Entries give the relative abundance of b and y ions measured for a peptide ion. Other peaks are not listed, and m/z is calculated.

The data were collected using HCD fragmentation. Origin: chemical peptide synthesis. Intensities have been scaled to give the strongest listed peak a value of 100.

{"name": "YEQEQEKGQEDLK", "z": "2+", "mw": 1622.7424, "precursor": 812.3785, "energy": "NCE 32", "msms": [[147.113, 47, "y1"], [260.197, 100, "y2"], [293.113, 40, "b2"], [375.224, 22, "y3"], [421.172, 31, "b3"], [504.266, 14, "y4"], [550.214, 15, "b4"], [602.296, 6, "y10++"], [632.325, 7, "y5"], [666.326, 41, "y11++"], [678.273, 8, "b5"], [682.784, 12, "b11++"], [689.346, 61, "y6"], [730.847, 25, "y12++"], [807.316, 10, "b6"], [817.441, 40, "y7"], [946.484, 31, "y8"], [992.432, 4, "b8"], [1074.543, 20, "y9"], [1120.491, 5, "b9"], [1203.585, 27, "y10"], [1249.533, 8, "b10"], [1331.644, 14, "y11"], [1364.560, 35, "b11"], [1477.644, 10, "b12"]]}

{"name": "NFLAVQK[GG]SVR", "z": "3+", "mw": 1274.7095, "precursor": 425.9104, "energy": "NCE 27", "msms": [[175.119, 25, "y1"], [262.119, 36, "b2"], [274.187, 19, "y2"], [302.182, 12, "y4++"], [361.219, 76, "y3"], [366.212, 33, "y5++"], [375.203, 28, "b3"], [415.746, 68, "y6++"], [446.240, 16, "b4"], [451.264, 71, "y7++"], [507.806, 53, "y8++"], [545.308, 4, "b5"], [581.341, 11, "y9++"], [603.357, 87, "y4"], [731.416, 100, "y5"], [830.484, 53, "y6"], [901.521, 31, "y7"]]}

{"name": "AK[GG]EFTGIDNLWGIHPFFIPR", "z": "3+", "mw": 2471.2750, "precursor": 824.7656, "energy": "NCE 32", "msms": [[175.119, 9, "y1"], [272.172, 24, "y2"], [314.182, 23, "b2"], [385.256, 7, "y3"], [388.726, 6, "y6++"], [443.225, 21, "b3"], [457.256, 8, "y7++"], [532.324, 7, "y4"], [542.309, 7, "y9++"], [590.293, 8, "b4"], [635.348, 9, "y10++"], [679.393, 6, "y5"], [691.341, 5, "b5"], [691.890, 4, "y11++"], [748.362, 4, "b6"], [748.912, 7, "y12++"], [776.445, 100, "y6"], [806.425, 17, "y13++"], [861.446, 6, "b7"], [862.967, 6, "y14++"], [891.478, 29, "y15++"], [913.504, 52, "y7"], [942.002, 24, "y16++"], [976.473, 4, "b8"], [1015.536, 28, "y17++"], [1026.588, 9, "y8"], [1080.057, 28, "y18++"], [1083.610, 53, "y9"], [1269.689, 33, "y10"], [1382.773, 4, "y11"], [1611.843, 8, "y13"]]}

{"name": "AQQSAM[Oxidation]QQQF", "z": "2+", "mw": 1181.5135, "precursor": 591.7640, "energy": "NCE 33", "msms": [[166.086, 57, "y1"], [200.103, 100, "b2"], [294.145, 23, "y2"], [328.162, 32, "b3"], [415.194, 14, "b4"], [422.203, 8, "y3"], [486.231, 26, "b5"], [633.266, 42, "b6"], [761.325, 10, "b7"]]}

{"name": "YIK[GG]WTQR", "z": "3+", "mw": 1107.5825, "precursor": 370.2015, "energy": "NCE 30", "msms": [[175.119, 35, "y1"], [277.155, 7, "b2"], [303.178, 37, "y2"], [404.225, 100, "y3"], [416.725, 5, "y5++"], [473.267, 2, "y6++"], [519.293, 5, "b3"], [590.305, 96, "y4"], [832.442, 4, "y5"]]}

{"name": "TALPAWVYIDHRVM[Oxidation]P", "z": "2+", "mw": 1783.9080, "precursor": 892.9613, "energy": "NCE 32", "msms": [[116.071, 6, "y1"], [173.092, 58, "b2"], [286.176, 11, "b3"], [518.276, 7, "y4"], [523.758, 6, "y8++"], [655.334, 74, "y5"], [666.332, 17, "y10++"], [701.850, 22, "y11++"], [739.414, 9, "b7"], [750.377, 100, "y12++"], [770.361, 19, "y6"], [806.919, 13, "y13++"], [883.445, 27, "y7"], [1046.509, 74, "y8"], [1145.577, 43, "y9"], [1267.647, 9, "b11"], [1331.656, 15, "y10"], [1402.694, 8, "y11"], [1499.746, 28, "y12"]]}

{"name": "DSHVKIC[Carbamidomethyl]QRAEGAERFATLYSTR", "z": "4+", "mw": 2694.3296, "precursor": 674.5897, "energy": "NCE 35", "msms": [[175.119, 44, "y1"], [203.066, 2, "b2"], [276.167, 3, "y2"], [340.125, 81, "b3"], [363.199, 5, "y3"], [439.194, 16, "b4"], [526.262, 11, "y4"], [557.804, 10, "y9++"], [567.289, 3, "b5"], [579.953, 2, "b15+++"], [619.318, 6, "y16+++"], [622.325, 5, "y10++"], [639.346, 8, "y5"], [657.844, 2, "y11++"], [672.662, 15, "y17+++"], [680.373, 3, "b6"], [686.354, 23, "y12++"], [710.357, 32, "y18+++"], [740.394, 11, "y6"], [750.876, 5, "y13++"], [753.055, 100, "y19+++"], [778.387, 3, "b20+++"], [786.078, 73, "y20+++"], [791.376, 3, "b14++"], [807.397, 2, "b21+++"], [811.431, 5, "y7"], [831.764, 6, "y21+++"], [958.499, 6, "y8"]]}

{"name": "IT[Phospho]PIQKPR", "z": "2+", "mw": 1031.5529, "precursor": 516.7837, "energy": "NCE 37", "msms": [[175.119, 22, "y1"], [272.172, 31, "y2"], [295.105, 9, "b2"], [321.208, 7, "y5++"], [369.735, 53, "y6++"], [400.267, 29, "y3"], [528.325, 93, "y4"], [641.409, 61, "y5"], [738.462, 100, "y6"]]}

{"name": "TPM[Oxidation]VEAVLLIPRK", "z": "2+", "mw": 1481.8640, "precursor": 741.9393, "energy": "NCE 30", "msms": [[147.113, 33, "y1"], [199.108, 12, "b2"], [346.143, 14, "b3"], [400.267, 91, "y3"], [445.212, 34, "b4"], [513.351, 53, "y4"], [574.254, 14, "b5"], [626.435, 52, "y5"], [642.889, 29, "y11++"], [645.291, 14, "b6"], [691.415, 100, "y12++"], [739.519, 81, "y6"], [744.360, 26, "b7"], [838.587, 41, "y7"], [909.624, 71, "y8"], [970.528, 9, "b9"], [1038.667, 98, "y9"], [1137.735, 53, "y10"], [1284.771, 12, "y11"]]}

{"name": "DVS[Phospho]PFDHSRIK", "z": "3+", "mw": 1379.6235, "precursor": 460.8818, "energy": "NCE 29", "msms": [[147.113, 23, "y1"], [215.103, 25, "b2"], [320.698, 26, "y5++"], [378.212, 11, "y6++"], [382.101, 10, "b3"], [451.746, 42, "y7++"], [500.272, 100, "y8++"], [503.330, 28, "y4"], [583.771, 20, "y9++"], [640.389, 33, "y5"], [755.416, 53, "y6"], [902.484, 13, "y7"]]}

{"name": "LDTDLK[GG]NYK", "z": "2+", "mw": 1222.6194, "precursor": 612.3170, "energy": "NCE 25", "msms": [[147.113, 11, "y1"], [229.118, 72, "b2"], [310.176, 14, "y2"], [330.166, 13, "b3"], [424.219, 30, "y3"], [445.193, 18, "b4"], [498.261, 99, "y7++"], [555.775, 41, "y8++"], [558.277, 8, "b5"], [666.357, 54, "y4"], [779.441, 43, "y5"], [800.415, 14, "b6"], [894.468, 52, "y6"], [914.458, 5, "b7"], [995.516, 100, "y7"], [1077.521, 12, "b8"], [1110.543, 55, "y8"]]}

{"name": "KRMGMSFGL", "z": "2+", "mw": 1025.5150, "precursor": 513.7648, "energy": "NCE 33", "msms": [[132.102, 61, "y1"], [189.123, 100, "y2"], [285.203, 8, "b2"], [302.657, 3, "b5++"], [336.192, 15, "y3"], [346.173, 13, "b6++"], [416.244, 2, "b3"], [419.707, 19, "b7++"], [423.224, 2, "y4"], [448.217, 16, "b8++"], [473.265, 8, "b4"], [604.306, 34, "b5"], [691.338, 46, "b6"], [838.406, 57, "b7"], [895.428, 56, "b8"], [898.427, 10, "y8"]]}